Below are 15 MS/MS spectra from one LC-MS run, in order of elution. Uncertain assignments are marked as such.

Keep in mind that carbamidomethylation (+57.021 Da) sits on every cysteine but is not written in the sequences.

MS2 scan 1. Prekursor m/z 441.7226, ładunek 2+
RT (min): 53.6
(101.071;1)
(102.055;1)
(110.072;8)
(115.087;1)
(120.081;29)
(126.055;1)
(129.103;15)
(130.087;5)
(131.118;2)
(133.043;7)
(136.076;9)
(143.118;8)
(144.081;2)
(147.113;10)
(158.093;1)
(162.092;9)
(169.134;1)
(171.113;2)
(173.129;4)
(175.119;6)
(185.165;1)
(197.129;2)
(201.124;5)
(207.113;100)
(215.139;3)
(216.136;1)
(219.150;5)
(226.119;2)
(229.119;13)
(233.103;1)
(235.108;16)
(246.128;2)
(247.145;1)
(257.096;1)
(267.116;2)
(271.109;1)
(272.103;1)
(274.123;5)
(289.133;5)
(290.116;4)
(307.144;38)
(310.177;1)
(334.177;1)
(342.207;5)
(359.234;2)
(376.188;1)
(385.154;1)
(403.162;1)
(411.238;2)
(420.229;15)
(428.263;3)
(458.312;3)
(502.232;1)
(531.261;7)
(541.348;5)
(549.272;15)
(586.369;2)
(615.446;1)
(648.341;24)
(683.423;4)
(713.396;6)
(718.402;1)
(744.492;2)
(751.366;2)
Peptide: SFVEICK 99%
Mods: only the fixed ones; Elemental formula: C39H63N9O12S; Calculated monoisotopic mass: 881.4317 Da
Matched peaks: 207.11 -> a2, 307.14 -> y2, 120.08 -> F immonium, 648.34 -> y5, 235.11 -> b2, 129.10 -> y1-H2O, 549.27 -> y4, 420.23 -> y3, 229.12 -> internal-VE, 147.11 -> y1, 133.04 -> C(cam) immonium, 531.26 -> y4-H2O, 289.13 -> y2-H2O, 274.12 -> internal-IC, 130.09 -> y1-NH3, 219.15 -> internal-FV-CO, 201.12 -> internal-VE-CO, 290.12 -> y2-NH3, 246.13 -> internal-IC-CO, 376.19 -> internal-FVE, 102.06 -> E immonium, 247.15 -> internal-FV, 502.23 -> internal-VEIC, 334.18 -> b3

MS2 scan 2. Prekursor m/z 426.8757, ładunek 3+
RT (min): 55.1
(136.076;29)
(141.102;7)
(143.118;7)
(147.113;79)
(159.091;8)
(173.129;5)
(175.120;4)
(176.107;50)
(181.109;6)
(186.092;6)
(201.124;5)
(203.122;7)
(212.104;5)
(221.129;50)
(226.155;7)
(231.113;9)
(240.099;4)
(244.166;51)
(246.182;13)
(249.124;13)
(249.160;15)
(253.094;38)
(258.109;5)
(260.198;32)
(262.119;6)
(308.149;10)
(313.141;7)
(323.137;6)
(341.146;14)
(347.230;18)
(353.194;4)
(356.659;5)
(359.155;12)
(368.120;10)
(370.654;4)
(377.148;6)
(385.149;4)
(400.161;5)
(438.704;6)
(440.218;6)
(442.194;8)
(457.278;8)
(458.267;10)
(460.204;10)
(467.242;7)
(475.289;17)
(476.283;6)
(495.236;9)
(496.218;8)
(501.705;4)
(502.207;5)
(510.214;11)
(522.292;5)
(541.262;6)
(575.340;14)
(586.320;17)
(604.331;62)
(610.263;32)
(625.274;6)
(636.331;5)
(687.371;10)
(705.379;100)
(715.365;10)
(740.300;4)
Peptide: HDDKFNFDIK 99%
Mods: none; Elemental formula: C58H83N15O18; Calculated monoisotopic mass: 1277.6041 Da; Organism: Bombyx mori
Matched peaks: 147.11 -> y1, 253.09 -> b2, 260.20 -> y2, 359.16 -> internal-DDK, 510.21 -> b8^2, 368.12 -> b3, 496.22 -> b4, 313.14 -> b5-H2O^2, 625.27 -> b5-H2O, 377.15 -> internal-NFD, 522.29 -> y4, 502.21 -> b8-NH3^2 13C, 636.33 -> y5, 501.71 -> b8-NH3^2, 370.65 -> b6-NH3^2, 240.10 -> b4-NH3^2, 740.30 -> b6-NH3

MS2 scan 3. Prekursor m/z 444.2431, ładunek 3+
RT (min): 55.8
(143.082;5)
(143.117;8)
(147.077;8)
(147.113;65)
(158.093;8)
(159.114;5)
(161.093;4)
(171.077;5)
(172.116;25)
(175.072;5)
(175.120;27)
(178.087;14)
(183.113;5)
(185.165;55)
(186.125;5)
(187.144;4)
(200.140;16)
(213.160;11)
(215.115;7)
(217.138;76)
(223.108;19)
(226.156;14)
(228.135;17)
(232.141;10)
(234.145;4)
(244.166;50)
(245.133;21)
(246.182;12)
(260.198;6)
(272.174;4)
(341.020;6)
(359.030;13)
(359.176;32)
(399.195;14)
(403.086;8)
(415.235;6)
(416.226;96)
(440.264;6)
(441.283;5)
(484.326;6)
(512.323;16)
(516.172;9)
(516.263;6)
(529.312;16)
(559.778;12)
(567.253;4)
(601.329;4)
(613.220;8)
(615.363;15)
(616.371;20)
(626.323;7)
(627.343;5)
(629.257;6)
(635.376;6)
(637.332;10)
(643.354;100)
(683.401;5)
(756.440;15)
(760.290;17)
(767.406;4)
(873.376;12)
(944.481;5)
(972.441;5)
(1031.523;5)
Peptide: LVSSDGHEFIVK 90%
Mods: none; Elemental formula: C60H95N15O19; Calculated monoisotopic mass: 1329.6929 Da; Organism: Bombyx mori
Matched peaks: 147.11 -> y1, 185.17 -> a2, 559.78 -> y10^2, 246.18 -> y2, 213.16 -> b2, 635.38 -> y5, 415.24 -> y7^2, 516.26 -> y9^2, 972.44 -> b9, 944.48 -> y8, 1031.52 -> y9

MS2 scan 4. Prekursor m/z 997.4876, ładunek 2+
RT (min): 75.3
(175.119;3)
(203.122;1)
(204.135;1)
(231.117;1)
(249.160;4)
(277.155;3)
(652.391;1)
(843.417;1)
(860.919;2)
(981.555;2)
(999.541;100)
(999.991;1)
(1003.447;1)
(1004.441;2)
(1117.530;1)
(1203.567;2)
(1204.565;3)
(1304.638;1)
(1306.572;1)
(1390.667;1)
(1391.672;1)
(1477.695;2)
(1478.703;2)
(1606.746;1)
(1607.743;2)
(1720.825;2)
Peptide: YILESSVSLCHSSLGADR 60%
Matched peaks: 249.16 -> a2, 277.16 -> b2, 175.12 -> y1

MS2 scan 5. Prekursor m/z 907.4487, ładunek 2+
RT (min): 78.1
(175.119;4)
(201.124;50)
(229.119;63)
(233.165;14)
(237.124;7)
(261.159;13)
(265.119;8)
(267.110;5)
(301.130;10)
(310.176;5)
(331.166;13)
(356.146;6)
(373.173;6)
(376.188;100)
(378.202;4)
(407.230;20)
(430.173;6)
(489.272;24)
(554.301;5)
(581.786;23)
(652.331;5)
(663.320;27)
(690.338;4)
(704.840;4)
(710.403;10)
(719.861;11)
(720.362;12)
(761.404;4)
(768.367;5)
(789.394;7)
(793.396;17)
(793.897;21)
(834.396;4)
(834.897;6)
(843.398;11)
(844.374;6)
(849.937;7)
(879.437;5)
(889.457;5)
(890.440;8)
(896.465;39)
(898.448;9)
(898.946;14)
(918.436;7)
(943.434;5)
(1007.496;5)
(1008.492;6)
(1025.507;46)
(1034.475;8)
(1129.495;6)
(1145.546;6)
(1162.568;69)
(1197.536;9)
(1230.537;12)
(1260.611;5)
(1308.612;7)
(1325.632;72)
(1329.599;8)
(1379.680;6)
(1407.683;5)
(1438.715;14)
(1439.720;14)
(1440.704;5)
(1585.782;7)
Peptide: DIFIYHEGERFPYK 99%
Mods: none; Elemental formula: C87H120N20O23; Calculated monoisotopic mass: 1812.8835 Da; Organism: Bombyx mori
Matched peaks: 376.19 -> b3, 1325.63 -> y10, 1162.57 -> y9, 229.12 -> b2, 201.12 -> a2, 1025.51 -> y8, 896.47 -> y7, 663.32 -> y10^2, 489.27 -> b4, 581.79 -> y9^2, 793.90 -> y12^2 13C, 407.23 -> y3, 793.40 -> y12^2, 1439.72 -> y11 13C, 1438.72 -> y11, 898.95 -> parent-NH3^2, 233.17 -> internal-IF-CO, 261.16 -> internal-IF, 720.36 -> y11^2 13C, 719.86 -> y11^2, 301.13 -> internal-YH, 710.40 -> y5, 898.45 -> parent-H2O^2, 890.44 -> a7, 789.39 -> b6, 849.94 -> y13^2, 1585.78 -> y12, 918.44 -> b7, 1308.61 -> y10-NH3, 1145.55 -> y9-NH3, 1379.68 -> a11, 834.90 -> b13^2 13C, 1008.49 -> y8-H2O 13C, 430.17 -> internal-YHE, 554.30 -> y4, 1007.50 -> y8-H2O, 310.18 -> y2, 1260.61 -> b10, 1407.68 -> b11, 879.44 -> y7-NH3, 652.33 -> b5, 267.11 -> internal-HE, 761.40 -> a6, 834.40 -> b13^2

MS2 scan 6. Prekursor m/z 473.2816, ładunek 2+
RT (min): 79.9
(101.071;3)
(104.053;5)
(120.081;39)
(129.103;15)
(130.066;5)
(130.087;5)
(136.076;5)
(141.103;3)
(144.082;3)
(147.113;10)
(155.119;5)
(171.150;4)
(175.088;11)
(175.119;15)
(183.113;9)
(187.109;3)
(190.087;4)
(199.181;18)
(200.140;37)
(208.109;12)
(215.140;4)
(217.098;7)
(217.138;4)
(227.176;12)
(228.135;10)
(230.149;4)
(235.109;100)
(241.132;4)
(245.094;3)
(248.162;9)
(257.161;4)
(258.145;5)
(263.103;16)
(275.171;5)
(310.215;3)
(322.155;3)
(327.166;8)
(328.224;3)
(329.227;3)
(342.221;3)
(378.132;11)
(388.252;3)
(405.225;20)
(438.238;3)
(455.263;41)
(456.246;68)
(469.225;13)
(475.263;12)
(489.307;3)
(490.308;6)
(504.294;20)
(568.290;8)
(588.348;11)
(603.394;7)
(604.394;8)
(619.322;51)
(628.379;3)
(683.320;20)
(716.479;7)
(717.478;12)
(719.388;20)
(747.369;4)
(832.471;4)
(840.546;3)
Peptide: LLMLSGVGR 90%
Mods: none; Elemental formula: C41H76N12O11S; Calculated monoisotopic mass: 944.5477 Da
Matched peaks: 719.39 -> y7, 199.18 -> a2, 175.12 -> y1, 475.26 -> y5, 227.18 -> b2, 588.35 -> y6, 104.05 -> M immonium, 832.47 -> y8
Probably mixed in: DFDVFM[Oxidation]R, charge 2, m/z 473.21; its peaks: 263.10 -> b2, 322.16 -> y2, 378.13 -> b3, 469.23 -> y3, 568.29 -> y4, 683.32 -> y5

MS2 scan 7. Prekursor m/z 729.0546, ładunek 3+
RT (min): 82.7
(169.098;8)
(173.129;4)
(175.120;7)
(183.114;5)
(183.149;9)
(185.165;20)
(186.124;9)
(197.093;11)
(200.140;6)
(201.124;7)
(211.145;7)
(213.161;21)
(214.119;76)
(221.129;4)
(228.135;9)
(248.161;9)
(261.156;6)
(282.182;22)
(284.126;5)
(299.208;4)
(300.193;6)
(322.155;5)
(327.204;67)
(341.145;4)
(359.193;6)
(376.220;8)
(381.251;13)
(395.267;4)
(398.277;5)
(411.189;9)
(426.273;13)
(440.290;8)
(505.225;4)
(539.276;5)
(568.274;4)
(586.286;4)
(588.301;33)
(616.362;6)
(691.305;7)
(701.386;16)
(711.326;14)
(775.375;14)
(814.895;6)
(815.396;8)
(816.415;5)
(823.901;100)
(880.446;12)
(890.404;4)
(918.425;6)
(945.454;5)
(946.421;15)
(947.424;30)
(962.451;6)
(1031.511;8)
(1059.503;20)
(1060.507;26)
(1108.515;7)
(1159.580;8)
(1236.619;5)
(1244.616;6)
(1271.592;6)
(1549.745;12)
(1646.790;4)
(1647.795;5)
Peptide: VNLVLPPTDKYEDIPDQTK 99%
Mods: none; Elemental formula: C98H157N23O33; Calculated monoisotopic mass: 2184.1314 Da; Organism: Bombyx mori
Matched peaks: 823.90 -> y14^2, 214.12 -> b2, 327.20 -> b3, 588.30 -> y5, 213.16 -> internal-LV, 185.17 -> internal-LV-CO, 701.39 -> y6, 775.38 -> y13^2, 426.27 -> b4, 880.45 -> y15^2, 1549.75 -> y13, 197.09 -> b2-NH3, 186.12 -> a2, 248.16 -> y2, 411.19 -> internal-PPTD, 183.15 -> internal-LP-CO, 228.14 -> internal-NL, 376.22 -> y3, 440.29 -> internal-NLVL, 815.40 -> y14-NH3^2, 1108.52 -> y9, 211.15 -> internal-LP, 814.90 -> y14-H2O^2, 359.19 -> y3-NH3, 200.14 -> internal-NL-CO, 398.28 -> a4, 945.45 -> y8, 1647.80 -> y14 13C, 1236.62 -> y10, 816.42 -> y7, 341.15 -> internal-PDQ, 1646.79 -> y14, 299.21 -> a3
Probably mixed in: VTVVLGAQWGDEGK, charge 2, m/z 729.89; its peaks: 201.12 -> b2, 300.19 -> b3, 505.23 -> y5, 691.31 -> y6, 890.40 -> y8, 947.42 -> y9, 1060.51 -> y10, 1159.58 -> y11

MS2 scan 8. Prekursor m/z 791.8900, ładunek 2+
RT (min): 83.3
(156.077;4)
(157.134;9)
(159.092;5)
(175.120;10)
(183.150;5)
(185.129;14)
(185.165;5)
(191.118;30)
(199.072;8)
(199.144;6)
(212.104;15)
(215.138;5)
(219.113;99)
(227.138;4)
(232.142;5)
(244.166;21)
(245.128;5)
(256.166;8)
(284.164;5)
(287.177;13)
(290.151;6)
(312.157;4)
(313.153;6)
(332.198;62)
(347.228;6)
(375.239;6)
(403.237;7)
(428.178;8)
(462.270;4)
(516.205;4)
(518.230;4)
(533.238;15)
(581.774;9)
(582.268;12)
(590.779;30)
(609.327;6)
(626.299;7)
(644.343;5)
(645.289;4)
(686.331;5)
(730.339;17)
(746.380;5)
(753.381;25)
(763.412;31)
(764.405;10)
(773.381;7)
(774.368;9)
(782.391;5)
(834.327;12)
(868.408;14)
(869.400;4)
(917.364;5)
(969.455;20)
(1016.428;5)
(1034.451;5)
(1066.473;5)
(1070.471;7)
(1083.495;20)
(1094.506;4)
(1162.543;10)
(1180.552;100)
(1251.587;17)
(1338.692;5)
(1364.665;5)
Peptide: FALAPNTDGSFDTVK 99%
Mods: none; Elemental formula: C71H107N17O24; Calculated monoisotopic mass: 1581.7675 Da
Matched peaks: 1180.55 -> y11, 219.11 -> b2, 332.20 -> b3, 191.12 -> a2, 590.78 -> y11^2, 753.38 -> y7, 1083.50 -> y10, 969.46 -> y9, 1251.59 -> y12, 212.10 -> internal-PN, 868.41 -> y8, 185.13 -> internal-AL, 582.27 -> y11-NH3^2, 1162.54 -> y11-H2O, 157.13 -> internal-AL-CO, 581.77 -> y11-H2O^2, 428.18 -> internal-PNTD, 256.17 -> internal-ALA, 626.30 -> y12^2, 403.24 -> b4, 609.33 -> y5, 375.24 -> a4, 313.15 -> internal-PNT, 347.23 -> y3, 1066.47 -> y10-NH3, 1364.67 -> y13

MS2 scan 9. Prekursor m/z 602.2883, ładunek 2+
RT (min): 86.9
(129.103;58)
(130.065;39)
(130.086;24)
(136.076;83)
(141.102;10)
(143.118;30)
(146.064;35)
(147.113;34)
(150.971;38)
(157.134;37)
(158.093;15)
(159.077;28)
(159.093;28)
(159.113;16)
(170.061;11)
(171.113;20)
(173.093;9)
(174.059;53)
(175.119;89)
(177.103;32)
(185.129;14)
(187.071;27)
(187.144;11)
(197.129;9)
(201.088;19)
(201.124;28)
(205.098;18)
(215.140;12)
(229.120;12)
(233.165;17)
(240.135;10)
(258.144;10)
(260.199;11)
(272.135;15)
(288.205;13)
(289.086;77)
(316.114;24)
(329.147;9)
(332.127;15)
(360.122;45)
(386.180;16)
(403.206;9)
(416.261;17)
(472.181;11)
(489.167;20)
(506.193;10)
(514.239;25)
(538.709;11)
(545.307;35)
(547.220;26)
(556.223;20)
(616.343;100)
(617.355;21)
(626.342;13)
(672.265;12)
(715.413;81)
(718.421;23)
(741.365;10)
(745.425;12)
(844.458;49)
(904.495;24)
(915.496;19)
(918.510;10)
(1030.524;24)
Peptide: [Acetyl]-MDAEVAEQLR 99%
Mods: acetylation on the N-terminus; Elemental formula: C49H82N14O19S; Calculated monoisotopic mass: 1202.5601 Da; Organism: Bombyx mori
Matched peaks: 616.34 -> y5, 175.12 -> y1, 715.41 -> y6, 289.09 -> b2, 174.06 -> b1, 844.46 -> y7, 360.12 -> b3, 545.31 -> y4, 146.06 -> a1, 143.12 -> internal-VA-CO, 159.08 -> internal-DA-CO, 201.12 -> internal-EV-CO, 187.07 -> internal-DA, 316.11 -> internal-DAE, 1030.52 -> y9, 171.11 -> internal-VA, 489.17 -> b4, 915.50 -> y8, 201.09 -> internal-AE, 416.26 -> y3, 332.13 -> a3, 158.09 -> y1-NH3, 288.21 -> y2, 229.12 -> internal-EV, 173.09 -> internal-AE-CO, 329.15 -> internal-AEQ

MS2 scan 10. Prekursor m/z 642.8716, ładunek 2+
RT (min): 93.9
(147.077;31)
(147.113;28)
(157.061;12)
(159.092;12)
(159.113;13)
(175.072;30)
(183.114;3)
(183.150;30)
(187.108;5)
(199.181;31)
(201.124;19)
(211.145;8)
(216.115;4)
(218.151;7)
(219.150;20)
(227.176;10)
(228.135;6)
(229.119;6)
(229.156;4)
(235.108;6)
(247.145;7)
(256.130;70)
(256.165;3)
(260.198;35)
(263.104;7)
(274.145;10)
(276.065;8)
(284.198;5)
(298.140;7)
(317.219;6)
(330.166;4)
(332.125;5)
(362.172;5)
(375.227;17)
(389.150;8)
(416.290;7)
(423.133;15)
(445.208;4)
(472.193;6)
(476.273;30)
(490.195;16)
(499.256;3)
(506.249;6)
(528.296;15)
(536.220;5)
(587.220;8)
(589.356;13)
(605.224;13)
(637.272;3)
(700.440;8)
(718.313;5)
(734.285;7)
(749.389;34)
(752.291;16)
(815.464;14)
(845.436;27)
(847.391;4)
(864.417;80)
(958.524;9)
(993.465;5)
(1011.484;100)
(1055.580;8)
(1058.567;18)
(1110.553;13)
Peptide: ILGWDGAGVVVAK 99%
Mods: none; Elemental formula: C60H97N15O16; Calculated monoisotopic mass: 1283.7238 Da; Organism: Bombyx mori
Matched peaks: 199.18 -> a2, 147.11 -> y1, 201.12 -> y2-NH3, 1058.57 -> y11, 815.46 -> y9, 159.09 -> W immonium, 227.18 -> b2, 700.44 -> y8, 218.15 -> y2, 416.29 -> y4, 317.22 -> y3, 284.20 -> b3
Probably mixed in: SSVFDCLTDIK, charge 2, m/z 642.81; its peaks: 175.07 -> b2, 260.20 -> y2, 375.23 -> y3, 476.27 -> y4, 589.36 -> y5, 749.39 -> y6, 864.42 -> y7, 1011.48 -> y8, 1110.55 -> y9

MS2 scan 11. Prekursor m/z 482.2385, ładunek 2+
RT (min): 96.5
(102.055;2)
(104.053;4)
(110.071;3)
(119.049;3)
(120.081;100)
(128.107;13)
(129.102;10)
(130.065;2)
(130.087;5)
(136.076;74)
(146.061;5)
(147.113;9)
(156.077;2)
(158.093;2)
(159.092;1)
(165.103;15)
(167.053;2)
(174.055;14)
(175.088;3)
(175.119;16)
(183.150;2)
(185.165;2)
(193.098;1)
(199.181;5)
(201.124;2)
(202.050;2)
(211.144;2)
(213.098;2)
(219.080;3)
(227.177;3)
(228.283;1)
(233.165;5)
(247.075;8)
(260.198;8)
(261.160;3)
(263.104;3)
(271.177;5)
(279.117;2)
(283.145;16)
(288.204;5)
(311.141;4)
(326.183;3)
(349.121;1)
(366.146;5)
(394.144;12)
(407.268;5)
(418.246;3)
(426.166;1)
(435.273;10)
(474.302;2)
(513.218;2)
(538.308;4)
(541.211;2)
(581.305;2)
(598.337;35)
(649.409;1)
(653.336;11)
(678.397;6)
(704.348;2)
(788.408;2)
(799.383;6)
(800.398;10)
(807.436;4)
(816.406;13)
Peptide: YFDMFLK 99%
Mods: none; Elemental formula: C48H66N8O11S; Calculated monoisotopic mass: 962.4572 Da
Matched peaks: 120.08 -> F immonium, 136.08 -> Y immonium, 283.15 -> a2, 394.14 -> internal-FDM, 653.34 -> y5, 800.40 -> y6, 129.10 -> y1-H2O, 147.11 -> y1, 260.20 -> y2, 247.08 -> internal-DM, 130.09 -> y1-NH3, 407.27 -> y3, 233.17 -> internal-FL-CO, 538.31 -> y4, 311.14 -> b2, 104.05 -> M immonium, 263.10 -> internal-FD, 261.16 -> internal-FL, 219.08 -> internal-DM-CO, 279.12 -> internal-MF, 541.21 -> internal-FDMF, 426.17 -> b3

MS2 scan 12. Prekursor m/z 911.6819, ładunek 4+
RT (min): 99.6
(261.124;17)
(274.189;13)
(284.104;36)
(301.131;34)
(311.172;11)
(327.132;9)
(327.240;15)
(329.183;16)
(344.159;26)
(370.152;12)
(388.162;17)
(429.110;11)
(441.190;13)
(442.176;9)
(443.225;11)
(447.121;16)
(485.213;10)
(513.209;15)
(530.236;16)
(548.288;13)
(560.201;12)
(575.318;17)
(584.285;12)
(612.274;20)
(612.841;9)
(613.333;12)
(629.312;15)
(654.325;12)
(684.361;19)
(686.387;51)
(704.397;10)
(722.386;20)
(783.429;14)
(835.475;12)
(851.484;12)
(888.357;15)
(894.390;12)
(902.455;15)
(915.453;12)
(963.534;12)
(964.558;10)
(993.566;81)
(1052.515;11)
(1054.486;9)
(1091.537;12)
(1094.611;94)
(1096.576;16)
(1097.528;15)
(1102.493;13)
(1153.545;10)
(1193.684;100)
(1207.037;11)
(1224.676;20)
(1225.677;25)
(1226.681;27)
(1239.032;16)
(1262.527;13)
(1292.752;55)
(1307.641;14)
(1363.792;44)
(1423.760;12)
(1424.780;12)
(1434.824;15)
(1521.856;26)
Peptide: VAAIQSIFISHPTGEMMQAM[Oxidation]AEMTHNDPSVEVR 20%; alternatively VAAIQSIFISHPTGEMMQAMAEM[Oxidation]THNDPSVEVR 15%; alternatively VAAIQSIFISHPTGEMM[Oxidation]QAMAEMTHNDPSVEVR 10%; alternatively VAAIQSIFISHPTGEM[Oxidation]MQAMAEMTHNDPSVEVR 10%
Matched peaks for the leading candidate: 686.39 -> y6, 575.32 -> b11-H2O^2, 1239.03 -> y22^2, 274.19 -> y2, 915.45 -> y8, 1052.52 -> y9, 1207.04 -> y22-CH4SO^2, 1153.55 -> y10, 1054.49 -> y28^3
Probably mixed in: WNSAAVVTPIVTSTTFK, charge 2, m/z 911.49; its peaks: 301.13 -> b2, 388.16 -> b3, 530.24 -> b5, 684.36 -> y6, 783.43 -> y7, 993.57 -> y9, 1094.61 -> y10, 1193.68 -> y11, 1292.75 -> y12, 1363.79 -> y13, 1434.82 -> y14, 1521.86 -> y15

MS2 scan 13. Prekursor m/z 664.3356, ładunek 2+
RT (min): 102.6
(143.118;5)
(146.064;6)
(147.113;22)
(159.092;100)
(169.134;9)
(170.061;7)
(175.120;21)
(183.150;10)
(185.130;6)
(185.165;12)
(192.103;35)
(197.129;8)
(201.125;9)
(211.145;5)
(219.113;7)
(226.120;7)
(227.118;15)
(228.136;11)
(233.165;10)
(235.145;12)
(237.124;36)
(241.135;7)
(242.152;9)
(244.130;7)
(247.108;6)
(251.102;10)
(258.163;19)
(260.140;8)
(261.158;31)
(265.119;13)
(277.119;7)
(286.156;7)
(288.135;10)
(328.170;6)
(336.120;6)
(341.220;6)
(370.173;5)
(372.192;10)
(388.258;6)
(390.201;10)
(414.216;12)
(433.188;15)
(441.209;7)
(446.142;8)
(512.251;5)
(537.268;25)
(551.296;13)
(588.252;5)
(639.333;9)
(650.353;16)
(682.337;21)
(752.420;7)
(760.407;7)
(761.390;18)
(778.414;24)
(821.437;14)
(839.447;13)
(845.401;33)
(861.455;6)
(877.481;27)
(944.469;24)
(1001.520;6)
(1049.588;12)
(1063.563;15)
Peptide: YTWVQIFENK 99%
Mods: none; Elemental formula: C64H90N14O17; Calculated monoisotopic mass: 1326.6608 Da
Matched peaks: 159.09 -> W immonium, 237.12 -> a2, 261.16 -> y2, 877.48 -> y7, 537.27 -> y4, 778.41 -> y6, 147.11 -> y1, 258.16 -> internal-WV-CO, 761.39 -> y6-NH3, 650.35 -> y5, 433.19 -> b3-H2O, 1063.56 -> y8, 265.12 -> b2, 414.22 -> internal-WVQ, 228.14 -> internal-VQ, 372.19 -> y3-H2O, 288.14 -> internal-TW, 390.20 -> y3, 242.15 -> internal-QI, 260.14 -> internal-TW-CO, 760.41 -> y6-H2O, 277.12 -> internal-FE, 286.16 -> internal-WV, 244.13 -> y2-NH3, 247.11 -> b2-H2O, 341.22 -> internal-VQI
Probably mixed in: IVSMHALSPIVYMNYVR, charge 3, m/z 665.02; its peaks: 175.12 -> y1, 551.30 -> y4, 639.33 -> b6, 682.34 -> y5, 752.42 -> b7, 839.45 -> b8, 845.40 -> y6, 944.47 -> y7, 1049.59 -> b10

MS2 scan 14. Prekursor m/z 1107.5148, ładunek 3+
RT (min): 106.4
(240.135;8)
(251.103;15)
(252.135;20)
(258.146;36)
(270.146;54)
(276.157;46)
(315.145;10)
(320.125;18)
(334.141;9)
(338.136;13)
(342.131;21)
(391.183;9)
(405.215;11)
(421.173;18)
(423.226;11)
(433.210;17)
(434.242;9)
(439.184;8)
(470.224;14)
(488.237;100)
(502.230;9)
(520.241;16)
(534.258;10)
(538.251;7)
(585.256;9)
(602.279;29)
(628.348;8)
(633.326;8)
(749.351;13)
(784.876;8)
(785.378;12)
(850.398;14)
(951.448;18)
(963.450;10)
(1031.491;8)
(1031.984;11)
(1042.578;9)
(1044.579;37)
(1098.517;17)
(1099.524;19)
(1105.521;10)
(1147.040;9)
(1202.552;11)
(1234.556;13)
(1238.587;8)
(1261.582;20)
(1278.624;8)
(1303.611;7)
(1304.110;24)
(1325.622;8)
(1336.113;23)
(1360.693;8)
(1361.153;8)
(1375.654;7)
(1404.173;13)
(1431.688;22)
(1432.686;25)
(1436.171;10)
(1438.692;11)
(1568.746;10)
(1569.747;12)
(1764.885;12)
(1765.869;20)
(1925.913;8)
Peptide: VTSYSIWQM[Oxidation]FHCPVHGLYFTTFNPDEK 99%
Mods: oxidation on M9; Elemental formula: C154H214N36O43S2; Calculated monoisotopic mass: 3319.5107 Da; Organism: Bombyx mori
Matched peaks: 488.24 -> y4, 270.15 -> b3-H2O, 276.16 -> y2, 258.15 -> y2-H2O, 602.28 -> y5, 1432.69 -> y12 13C, 1431.69 -> y12, 342.13 -> internal-PDE, 1261.58 -> y10, 1099.52 -> y9 13C, 951.45 -> y8, 320.13 -> internal-SYS-H2O, 1098.52 -> y9, 433.21 -> b4-H2O, 520.24 -> b5-H2O, 251.10 -> internal-SY, 850.40 -> y7, 470.22 -> y4-H2O, 749.35 -> y6, 338.14 -> internal-SYS, 1764.89 -> y15, 1569.75 -> y13 13C, 785.38 -> y13^2 13C, 1031.98 -> y17^2 13C, 1568.75 -> y13, 315.15 -> internal-WQ, 585.26 -> y5-NH3, 391.18 -> y3, 633.33 -> b6-H2O, 784.88 -> y13^2, 439.18 -> internal-TSYS, 1031.49 -> y17^2, 538.25 -> b5

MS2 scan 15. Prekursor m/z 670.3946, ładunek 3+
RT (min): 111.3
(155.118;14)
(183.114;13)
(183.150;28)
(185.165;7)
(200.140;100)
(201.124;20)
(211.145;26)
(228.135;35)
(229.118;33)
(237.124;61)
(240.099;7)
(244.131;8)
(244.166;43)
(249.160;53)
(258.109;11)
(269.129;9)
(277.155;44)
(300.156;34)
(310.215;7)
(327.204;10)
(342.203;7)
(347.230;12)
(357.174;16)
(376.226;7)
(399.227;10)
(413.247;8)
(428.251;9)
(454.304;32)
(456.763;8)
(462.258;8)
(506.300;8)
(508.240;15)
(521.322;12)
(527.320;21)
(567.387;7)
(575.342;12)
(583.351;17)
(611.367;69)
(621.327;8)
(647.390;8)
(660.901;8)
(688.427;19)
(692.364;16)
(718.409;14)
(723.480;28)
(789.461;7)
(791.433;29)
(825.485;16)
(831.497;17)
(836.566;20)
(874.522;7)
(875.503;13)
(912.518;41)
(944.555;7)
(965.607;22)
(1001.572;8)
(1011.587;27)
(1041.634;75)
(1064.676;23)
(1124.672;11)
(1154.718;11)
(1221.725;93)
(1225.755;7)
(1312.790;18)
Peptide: NIVEQISALPILSNLKEK 90%
Mods: none; Elemental formula: C90H157N23O28; Calculated monoisotopic mass: 2008.1568 Da
Matched peaks: 200.14 -> a2, 1041.63 -> y9, 228.14 -> b2, 1312.79 -> y12, 831.50 -> y7, 718.41 -> y6, 521.32 -> y9^2, 1154.72 -> y10, 327.20 -> b3, 428.25 -> internal-ILSN, 342.20 -> internal-IVE, 1225.76 -> y11

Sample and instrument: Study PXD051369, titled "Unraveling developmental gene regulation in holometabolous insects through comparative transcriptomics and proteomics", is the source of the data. Taxon: Bombyx mori. Peptides were generated by digestion with trypsin. Data were collected with HCD fragmentation on Orbitrap Exploris 480.